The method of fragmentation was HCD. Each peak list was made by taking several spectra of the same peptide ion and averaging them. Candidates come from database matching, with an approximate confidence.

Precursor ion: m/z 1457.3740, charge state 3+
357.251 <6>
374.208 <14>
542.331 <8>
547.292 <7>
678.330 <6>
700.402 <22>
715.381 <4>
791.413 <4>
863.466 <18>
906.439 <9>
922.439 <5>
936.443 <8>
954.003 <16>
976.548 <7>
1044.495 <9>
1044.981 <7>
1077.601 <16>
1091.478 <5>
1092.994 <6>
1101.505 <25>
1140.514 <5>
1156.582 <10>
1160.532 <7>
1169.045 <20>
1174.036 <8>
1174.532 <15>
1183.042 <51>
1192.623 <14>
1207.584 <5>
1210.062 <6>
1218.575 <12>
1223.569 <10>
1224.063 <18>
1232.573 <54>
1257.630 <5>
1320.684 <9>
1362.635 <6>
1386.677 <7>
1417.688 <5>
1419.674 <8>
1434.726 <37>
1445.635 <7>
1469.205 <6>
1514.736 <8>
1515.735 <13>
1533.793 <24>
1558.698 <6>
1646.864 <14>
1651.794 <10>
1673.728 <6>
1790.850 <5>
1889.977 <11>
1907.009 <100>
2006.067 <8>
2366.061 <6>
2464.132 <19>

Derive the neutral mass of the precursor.
Take the m/z, subtract 1.00728, multiply what remains by 3, and you get 4369.100 Da.

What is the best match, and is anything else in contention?
ALSQFMLDLHTEQHGYSENYVPYLVNQDTLYGTGQLPK 99%

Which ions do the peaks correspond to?
y3 (357.251), y5 (542.331), y7 (700.402), y8 (863.466), y9 (976.548), y10 (1077.601), y11 (1192.623), y12 (1320.684), y13 (1434.726), y14 (1533.793), y17 (1907.009), y17^2 (954.003), y18 (2006.067), b5 (547.292), b6 (678.330), b7 (791.413), b8 (906.439), b10 (1156.582), b11 (1257.630), b12 (1386.677), b13 (1514.736), b14 (1651.794), b16^2 (936.443), b19^2 (1101.505), b20^2 (1183.042), b21 (2464.132), b21^2 (1232.573), b23^2 (1362.635), y13-17 (1417.688), y17-17 (1889.977), b19-17^2 (1092.994), b20-18^2 (1174.036), b20-17^2 (1174.532), b21-18^2 (1223.569), b21-17^2 (1224.063), internal PYL (374.208), internal PYLVNQ (715.381), b13 iso1 (1515.735)

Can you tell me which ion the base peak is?
Peak m/z 1907.009 -> y17: the last 17 residues (PYLVNQDTLYGTGQLPK), charge 1+.